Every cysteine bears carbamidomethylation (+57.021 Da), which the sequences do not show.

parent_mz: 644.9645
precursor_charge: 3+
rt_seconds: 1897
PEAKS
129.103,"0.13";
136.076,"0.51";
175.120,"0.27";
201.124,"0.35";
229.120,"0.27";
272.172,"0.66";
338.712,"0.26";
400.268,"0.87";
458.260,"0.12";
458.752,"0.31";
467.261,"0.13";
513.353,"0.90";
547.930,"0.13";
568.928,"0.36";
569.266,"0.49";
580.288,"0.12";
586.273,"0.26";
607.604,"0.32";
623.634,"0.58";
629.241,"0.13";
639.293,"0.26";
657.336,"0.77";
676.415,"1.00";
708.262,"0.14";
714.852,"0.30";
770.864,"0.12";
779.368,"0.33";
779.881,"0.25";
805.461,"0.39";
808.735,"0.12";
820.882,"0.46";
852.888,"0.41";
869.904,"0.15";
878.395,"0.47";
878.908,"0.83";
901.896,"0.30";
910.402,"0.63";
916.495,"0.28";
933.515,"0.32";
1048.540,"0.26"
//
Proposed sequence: LDM[Oxidation]EDHQDQEYIKPR
Confidence: very strong, 99%
Alternative assignments: none
Molecular formula: C81H125N23O30S
Monoisotopic mass: 1931.8683 Da
Matched intensity: 78%
Protein: UBX domain-containing protein 2B (UBXN2B, Q14CS0)
Observed mass: 1931.872 Da
Annotation: 136.076 imm Y, 175.120 y1, 201.124 a2, 229.120 b2, 272.172 y2, 338.712 y5 2+, 400.268 y3, 458.260 y7-H2O 2+, 458.752 y7-NH3 2+, 467.261 y7 2+, 513.353 y4, 568.928 y13 3+, 569.266 y13 3+ isotope, 580.288 y9-NH3 2+, 623.634 prec-CH4SO 3+, 629.241 b10 2+, 639.293 prec-NH3 3+, 657.336 y10 2+, 676.415 y5, 714.852 y11 2+, 770.864 y12-NH3 2+, 779.368 y12 2+, 805.461 y6, 852.888 y13 2+, 901.896 y14-NH3 2+, 910.402 y14 2+, 916.495 y7-NH3, 933.515 y7, 1048.540 y8

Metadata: organism=Homo sapiens. Frag. method: HCD.